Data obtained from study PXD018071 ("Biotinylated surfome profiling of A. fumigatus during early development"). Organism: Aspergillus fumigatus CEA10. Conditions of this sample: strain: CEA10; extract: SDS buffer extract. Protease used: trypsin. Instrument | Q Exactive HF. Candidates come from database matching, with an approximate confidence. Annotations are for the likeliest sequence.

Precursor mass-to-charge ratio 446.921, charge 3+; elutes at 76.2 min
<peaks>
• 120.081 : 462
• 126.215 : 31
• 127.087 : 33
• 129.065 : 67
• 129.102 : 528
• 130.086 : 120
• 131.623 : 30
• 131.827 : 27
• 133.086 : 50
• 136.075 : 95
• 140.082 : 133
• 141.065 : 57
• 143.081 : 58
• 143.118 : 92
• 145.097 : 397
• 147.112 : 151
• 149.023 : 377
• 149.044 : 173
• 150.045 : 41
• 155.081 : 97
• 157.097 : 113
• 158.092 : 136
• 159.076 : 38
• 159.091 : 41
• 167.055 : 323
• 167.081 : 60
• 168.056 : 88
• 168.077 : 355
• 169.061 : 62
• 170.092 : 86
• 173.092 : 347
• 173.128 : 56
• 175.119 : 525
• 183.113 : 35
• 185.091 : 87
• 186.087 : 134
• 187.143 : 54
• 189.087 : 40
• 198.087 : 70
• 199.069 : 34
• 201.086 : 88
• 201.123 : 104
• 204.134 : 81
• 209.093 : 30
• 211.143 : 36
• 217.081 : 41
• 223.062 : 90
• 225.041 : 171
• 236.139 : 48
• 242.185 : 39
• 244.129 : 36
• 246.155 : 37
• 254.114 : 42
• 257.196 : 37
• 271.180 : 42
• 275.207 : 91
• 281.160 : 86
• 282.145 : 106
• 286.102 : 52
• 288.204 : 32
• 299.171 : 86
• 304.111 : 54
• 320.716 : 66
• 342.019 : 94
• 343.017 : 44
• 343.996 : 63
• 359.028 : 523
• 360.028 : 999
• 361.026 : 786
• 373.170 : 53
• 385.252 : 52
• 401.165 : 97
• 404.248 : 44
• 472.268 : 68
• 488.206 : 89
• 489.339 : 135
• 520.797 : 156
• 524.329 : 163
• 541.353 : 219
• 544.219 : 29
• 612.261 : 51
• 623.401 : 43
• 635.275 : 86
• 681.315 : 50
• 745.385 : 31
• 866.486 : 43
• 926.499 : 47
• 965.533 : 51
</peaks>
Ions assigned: a2 158.092; b2-H2O 168.077; b2-NH3 169.061; y1 175.119; b2 186.087; y4++ 271.180; b3-H2O 281.160; b3-NH3 282.145; b3 299.171; y5++ 320.716; PSSE internal 401.165; y8++ 472.268; y9++ 520.797; y4-NH3 524.329; y4 541.353; y5-NH3 623.401; b7-H2O 681.315; y8-NH3 926.499
Top hit: QGLPSSEVPIRR
How sure: firm
Modifications: none
Monoisotopic mass: 1337.7415 Da
Share of listed intensity explained: 22%
Observed mass: 1337.741 Da